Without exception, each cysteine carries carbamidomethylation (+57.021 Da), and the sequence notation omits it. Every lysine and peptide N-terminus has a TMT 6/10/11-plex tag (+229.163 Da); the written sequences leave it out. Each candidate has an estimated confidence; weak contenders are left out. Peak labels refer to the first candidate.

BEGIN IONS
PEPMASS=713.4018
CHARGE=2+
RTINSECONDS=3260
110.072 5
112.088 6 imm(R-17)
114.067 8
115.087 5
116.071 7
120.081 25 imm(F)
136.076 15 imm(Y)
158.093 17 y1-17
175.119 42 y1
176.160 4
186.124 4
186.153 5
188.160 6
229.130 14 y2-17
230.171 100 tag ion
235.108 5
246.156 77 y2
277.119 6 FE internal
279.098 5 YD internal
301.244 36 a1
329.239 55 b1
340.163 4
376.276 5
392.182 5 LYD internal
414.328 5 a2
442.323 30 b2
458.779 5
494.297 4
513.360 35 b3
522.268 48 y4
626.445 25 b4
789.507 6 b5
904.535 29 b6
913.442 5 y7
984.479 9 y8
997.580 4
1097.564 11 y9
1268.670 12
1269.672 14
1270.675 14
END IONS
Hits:
#1 VIALYDFEAR | 0.99
Elemental formula: C64[13C]4H105N14[15N]O18 | Mass error: +1.7 ppm | Explained intensity: 85% | Backbone bonds with an ion: 8 of 9 | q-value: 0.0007 | Measured neutral mass: 1424.789 Da | Order not shown by the fragments: F7-E8

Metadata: Organism: Mus musculus. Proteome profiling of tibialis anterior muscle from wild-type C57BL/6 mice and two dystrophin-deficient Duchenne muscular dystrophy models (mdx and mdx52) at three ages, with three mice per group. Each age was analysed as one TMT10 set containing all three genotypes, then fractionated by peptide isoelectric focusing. Sample conditions: strain: C57BL/6 background; material: tibialis anterior muscle; health: mixed: healthy and Duchenne muscular dystrophy models; multiplexed genotypes: wild type, mdx, mdx52 (3 mice each); fraction: IEF fraction 42. Digest: trypsin. Note that the data were acquired on Q Exactive with HCD fragmentation.